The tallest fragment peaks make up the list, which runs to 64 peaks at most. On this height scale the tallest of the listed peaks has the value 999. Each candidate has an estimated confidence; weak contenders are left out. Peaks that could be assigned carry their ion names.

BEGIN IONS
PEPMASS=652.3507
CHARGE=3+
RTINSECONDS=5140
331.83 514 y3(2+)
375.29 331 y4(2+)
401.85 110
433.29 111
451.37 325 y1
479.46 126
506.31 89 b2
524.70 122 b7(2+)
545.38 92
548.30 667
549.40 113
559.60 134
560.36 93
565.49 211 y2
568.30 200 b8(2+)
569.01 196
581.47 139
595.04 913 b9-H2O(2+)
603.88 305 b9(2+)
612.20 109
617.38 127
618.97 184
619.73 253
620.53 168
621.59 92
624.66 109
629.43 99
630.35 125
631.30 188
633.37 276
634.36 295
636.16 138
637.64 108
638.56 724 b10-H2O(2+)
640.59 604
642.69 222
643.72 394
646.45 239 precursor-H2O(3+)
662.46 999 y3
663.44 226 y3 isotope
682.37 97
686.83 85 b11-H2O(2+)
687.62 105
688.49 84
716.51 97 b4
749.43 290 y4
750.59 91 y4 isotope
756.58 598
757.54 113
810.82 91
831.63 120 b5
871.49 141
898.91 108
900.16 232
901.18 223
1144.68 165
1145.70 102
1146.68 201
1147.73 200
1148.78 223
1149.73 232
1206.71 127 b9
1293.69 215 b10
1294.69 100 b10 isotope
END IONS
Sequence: [TMTpro]-NSPLDC[Carbamidomethyl]GSASPNK[TMTpro]
ID confidence: 98%
Modified residues: a TMTpro tag on the N-terminus, carbamidomethylation on C6 and a TMTpro tag on K13
Bonds covered: 9 of 12
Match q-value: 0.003
Protein: Ankyrin repeat domain-containing protein 17 (ANKRD17, O75179)
Location: 2058-2070
Organism: Homo sapiens
Precursor neutral mass: 1954.030 Da
Residues the ladder does not order: N1-S2, P3-L4, C6-G7

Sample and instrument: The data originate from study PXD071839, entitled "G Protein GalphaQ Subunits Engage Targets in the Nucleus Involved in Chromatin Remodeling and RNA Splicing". In terms of species, the sample is from Homo sapiens. Experimental condition: strain: HEK293A; material: cells; extract: streptavidin pulldown of biotinylated proteins; multiplexed conditions: Galphaq(Q209L)-TurboID, Galphaq(wild type)-TurboID, TurboID-CaaX control. Peptides were produced with trypsin as the protease. MS2 spectra: CID, acquired on Orbitrap Fusion. Low-resolution MS/MS; allow 0.5 m/z on fragment masses.